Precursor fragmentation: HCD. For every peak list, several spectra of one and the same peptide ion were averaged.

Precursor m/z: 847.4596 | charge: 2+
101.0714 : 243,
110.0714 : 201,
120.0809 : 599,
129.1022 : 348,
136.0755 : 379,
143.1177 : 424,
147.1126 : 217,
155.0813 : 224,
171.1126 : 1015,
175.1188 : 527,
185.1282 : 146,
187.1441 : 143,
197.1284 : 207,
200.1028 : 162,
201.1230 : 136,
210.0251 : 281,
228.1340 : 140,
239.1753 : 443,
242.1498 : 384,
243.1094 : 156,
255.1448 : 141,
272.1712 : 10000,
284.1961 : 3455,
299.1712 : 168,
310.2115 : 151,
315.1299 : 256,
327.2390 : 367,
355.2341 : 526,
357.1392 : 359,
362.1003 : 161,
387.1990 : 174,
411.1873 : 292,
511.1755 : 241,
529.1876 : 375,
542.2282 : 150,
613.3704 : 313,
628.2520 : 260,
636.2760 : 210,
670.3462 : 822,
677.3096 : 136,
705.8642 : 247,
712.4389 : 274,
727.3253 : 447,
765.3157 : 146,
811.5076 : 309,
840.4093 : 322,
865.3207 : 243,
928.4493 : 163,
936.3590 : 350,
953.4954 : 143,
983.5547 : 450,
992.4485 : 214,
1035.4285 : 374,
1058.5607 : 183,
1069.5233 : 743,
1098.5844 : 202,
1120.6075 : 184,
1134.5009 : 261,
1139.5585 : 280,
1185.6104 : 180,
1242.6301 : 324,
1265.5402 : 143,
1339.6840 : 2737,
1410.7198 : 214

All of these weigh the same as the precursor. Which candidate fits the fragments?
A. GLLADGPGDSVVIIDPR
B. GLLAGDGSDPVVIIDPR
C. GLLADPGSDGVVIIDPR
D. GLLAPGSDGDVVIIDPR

Answer: D, GLLAPGSDGDVVIIDPR.

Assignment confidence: 0.99
Peak annotations: 272.1712 is y2+ | 284.1961 is b3+ | 1339.6840 is y13+ | 171.1126 is b2+ | 670.3462 is y13++ | 175.1188 is y1+ | 355.2341 is b4+ | 983.5547 is y9+ | 143.1177 is a2+ | 529.1876 is PGSDGD internal | 327.2390 is a4+ | 357.1392 is PGSD internal | 1242.6301 is y12+ | 613.3704 is y5+ | 811.5076 is y7+ | 712.4389 is y6+ | 705.8642 is y14++ | 155.0813 is PG internal | 1410.7198 is y14+ | 1098.5844 is y10+ | 1185.6104 is y11+ | 387.1990 is y3+ | 185.1282 is LA internal | 255.1448 is y2-NH3+